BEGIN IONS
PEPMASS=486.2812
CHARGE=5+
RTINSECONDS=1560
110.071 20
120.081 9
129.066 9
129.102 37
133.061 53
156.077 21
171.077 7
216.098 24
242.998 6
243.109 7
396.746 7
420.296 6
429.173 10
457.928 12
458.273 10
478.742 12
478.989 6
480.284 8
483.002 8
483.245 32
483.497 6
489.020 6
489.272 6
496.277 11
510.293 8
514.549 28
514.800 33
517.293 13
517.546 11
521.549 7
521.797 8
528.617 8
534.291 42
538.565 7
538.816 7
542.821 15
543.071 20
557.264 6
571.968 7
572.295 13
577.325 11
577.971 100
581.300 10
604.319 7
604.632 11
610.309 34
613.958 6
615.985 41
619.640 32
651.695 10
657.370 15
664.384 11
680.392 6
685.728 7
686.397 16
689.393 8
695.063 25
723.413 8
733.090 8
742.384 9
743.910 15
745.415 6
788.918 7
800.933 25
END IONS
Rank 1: LREKHKIMHRDVKPSNILVN
Estimated probability: 90%
PTMs: none; Chemical formula: C106H183N35O28S; Error: +0.2 ppm; Intensity explained: 14%; Order not shown by the fragments: L1-H5, I7-N16, L18-V19
Assignments: 110.071 -> immonium H | 133.061 -> y_1 | 396.746 -> b_6 2+ | 510.293 -> b_8-NH3 2+ | 657.370 -> b_16 3+ | 664.384 -> b_5 | 695.063 -> b_17 3+

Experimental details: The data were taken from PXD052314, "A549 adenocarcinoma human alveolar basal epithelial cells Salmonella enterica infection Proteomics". The study covers Escherichia coli and Homo sapiens. Recorded for this sample: strain: A549; material: cells. No protease was added before measurement. Fragment spectra were generated by HCD and measured on Orbitrap Exploris 480.